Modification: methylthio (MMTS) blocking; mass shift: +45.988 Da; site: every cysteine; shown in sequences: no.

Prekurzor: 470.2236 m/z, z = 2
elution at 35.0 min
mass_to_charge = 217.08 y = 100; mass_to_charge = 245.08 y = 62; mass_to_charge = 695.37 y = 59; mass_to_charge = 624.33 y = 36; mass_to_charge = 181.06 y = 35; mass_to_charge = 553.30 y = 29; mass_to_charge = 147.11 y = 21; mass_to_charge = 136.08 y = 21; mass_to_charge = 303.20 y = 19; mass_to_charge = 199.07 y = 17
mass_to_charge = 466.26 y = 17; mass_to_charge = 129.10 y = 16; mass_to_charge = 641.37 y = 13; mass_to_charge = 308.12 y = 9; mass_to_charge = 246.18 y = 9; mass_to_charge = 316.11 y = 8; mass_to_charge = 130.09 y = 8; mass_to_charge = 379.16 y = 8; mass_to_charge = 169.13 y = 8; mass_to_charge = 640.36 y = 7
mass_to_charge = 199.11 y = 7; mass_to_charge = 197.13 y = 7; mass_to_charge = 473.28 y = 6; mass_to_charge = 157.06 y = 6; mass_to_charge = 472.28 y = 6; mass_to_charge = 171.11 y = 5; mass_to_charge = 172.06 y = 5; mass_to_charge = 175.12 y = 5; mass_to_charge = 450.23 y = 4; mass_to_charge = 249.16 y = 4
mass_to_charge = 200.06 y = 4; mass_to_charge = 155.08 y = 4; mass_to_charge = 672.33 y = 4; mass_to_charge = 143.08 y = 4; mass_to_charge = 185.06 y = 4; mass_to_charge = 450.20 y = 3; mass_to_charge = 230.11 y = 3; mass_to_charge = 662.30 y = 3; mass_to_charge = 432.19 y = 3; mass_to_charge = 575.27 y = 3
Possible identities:
  DEAASYGVK | secure, 99%
Modifications: none
Elemental formula: C40H62N10O16
Monoisotopic mass: 938.4345 Da
Precursor error: -2.0 ppm
Bonds covered: 7 of 8
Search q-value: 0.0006
Neutral mass: 938.433 Da
Residues the ladder does not order: D1-E2
Peak assignments:
mz,ion
217.08,a2
245.08,b2
695.37,y7
624.33,y6
553.30,y5
147.11,y1
136.08,Y immonium
303.20,y3
466.26,y4
129.10,y1-H2O
308.12,SYG internal
246.18,y2
316.11,b3
130.09,y1-NH3
379.16,ASYG internal
143.08,AA internal
230.11,AAS internal

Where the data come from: This sample is of Marchantia polymorpha origin. Proteolysis: trypsin. Run on Orbitrap Exploris 480, fragmented with HCD.